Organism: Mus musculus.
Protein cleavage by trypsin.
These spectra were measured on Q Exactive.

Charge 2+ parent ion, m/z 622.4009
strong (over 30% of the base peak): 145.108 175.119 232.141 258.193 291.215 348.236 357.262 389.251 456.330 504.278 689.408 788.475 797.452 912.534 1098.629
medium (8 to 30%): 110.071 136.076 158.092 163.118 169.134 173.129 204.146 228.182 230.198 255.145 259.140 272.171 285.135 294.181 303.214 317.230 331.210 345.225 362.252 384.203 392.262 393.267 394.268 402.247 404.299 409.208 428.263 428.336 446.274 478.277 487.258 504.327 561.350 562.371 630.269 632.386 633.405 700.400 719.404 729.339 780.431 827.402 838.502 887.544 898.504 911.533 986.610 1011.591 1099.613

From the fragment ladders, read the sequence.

Given a precursor m/z of 622.4009 and a charge of 2+, the neutral mass equals 1242.787 Da.

y series, reading in from the C-terminus, initial value water plus a proton (19.018):
y1 291.215: +272.197 = K(+144.10)
y2 348.236: +57.021 = G
y? 504.327: +156.091 = tentatively R, or G + V, order unknown
y? 561.350: +57.023 = G
y? 632.386: +71.036 = A
y? 689.408: +57.022 = G
y? 788.475: +99.067 = V
y? 887.544: +99.069 = V
y? 986.610: +99.066 = V
From the last y ion up to MH+: 257.18 = L/I with the terminal +144.10

b ladder from the N-terminus, baseline proton = 1.007:
b1 258.193: +257.186 = L/I with the terminal +144.10
b2 357.262: +99.069 = V
b3 456.330: +99.068 = V

Putting the steps together: (itraq4)-LVVVGAG<156.091>GK(itraq4). This is not a full sequence. L is written for L/I.

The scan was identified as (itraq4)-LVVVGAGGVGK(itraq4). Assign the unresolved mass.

The gap of 156.091 is GV, calculated 156.090.
Calculated mass 1242.790 Da; observed 1242.787 Da.

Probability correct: 0.99
Annotation: 291.215 is y1 | 145.108 is intact tag | 689.408 is y7 | 357.262 is b2 | 456.330 is b3 | 348.236 is y2 | 788.475 is y8 | 258.193 is b1 | 887.544 is y9 | 561.350 is y5 | 632.386 is y6 | 504.327 is y4 | 986.610 is y10 | 230.198 is a1 | 331.210 is y2-17 | 428.336 is a3